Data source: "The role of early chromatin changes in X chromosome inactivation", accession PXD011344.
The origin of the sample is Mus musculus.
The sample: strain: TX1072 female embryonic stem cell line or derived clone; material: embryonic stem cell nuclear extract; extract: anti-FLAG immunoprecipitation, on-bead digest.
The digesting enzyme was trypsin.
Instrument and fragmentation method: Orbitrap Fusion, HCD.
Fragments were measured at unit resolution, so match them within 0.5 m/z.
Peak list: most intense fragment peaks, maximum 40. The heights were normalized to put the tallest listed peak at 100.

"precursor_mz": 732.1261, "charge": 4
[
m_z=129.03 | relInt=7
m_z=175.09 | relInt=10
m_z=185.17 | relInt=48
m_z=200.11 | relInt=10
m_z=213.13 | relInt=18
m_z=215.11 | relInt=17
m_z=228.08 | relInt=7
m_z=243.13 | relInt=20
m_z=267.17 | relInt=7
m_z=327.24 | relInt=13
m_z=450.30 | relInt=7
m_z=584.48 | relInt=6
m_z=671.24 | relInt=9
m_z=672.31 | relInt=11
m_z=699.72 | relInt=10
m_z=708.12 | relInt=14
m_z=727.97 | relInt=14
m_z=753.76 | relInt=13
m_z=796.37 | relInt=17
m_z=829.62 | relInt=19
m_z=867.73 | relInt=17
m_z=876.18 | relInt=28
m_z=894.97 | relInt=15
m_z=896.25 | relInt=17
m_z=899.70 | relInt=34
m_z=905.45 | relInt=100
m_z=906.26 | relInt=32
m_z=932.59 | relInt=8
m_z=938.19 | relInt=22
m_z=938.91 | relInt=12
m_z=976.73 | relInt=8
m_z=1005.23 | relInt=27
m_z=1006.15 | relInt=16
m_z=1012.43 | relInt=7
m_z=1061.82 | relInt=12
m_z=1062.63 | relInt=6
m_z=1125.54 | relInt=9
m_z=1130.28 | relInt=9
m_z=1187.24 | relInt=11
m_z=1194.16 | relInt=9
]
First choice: LVNIINHIGNSPNGGHYINDAFDFKR
Probability: 99%
Not ruled out: none
Modifications: none | Molecular formula: C131H197N39O38 | Precursor error: +2.4 ppm | Intensity explained: 59% | Backbone bonds with an ion: 14 of 25 | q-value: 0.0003 | Protein: Ubiquitin carboxyl-terminal hydrolase 26 (Usp26, Q99MX1) | Measured neutral mass: 2924.475 Da
Fragment assignments:
y1 175.09
y3 450.30
y8 1012.43
y9 1125.54
y15²⁺ 876.18
y15³⁺ 584.48
y17²⁺ 976.73
y18²⁺ 1005.23
y19²⁺ 1061.82
y19³⁺ 708.12
y20²⁺ 1130.28
y20³⁺ 753.76
y21²⁺ 1187.24
y22³⁺ 829.62
y24³⁺ 905.45
y25³⁺ 938.19
b2 213.13
b3 327.24
a2 185.17
p-H2O⁴⁺ 727.97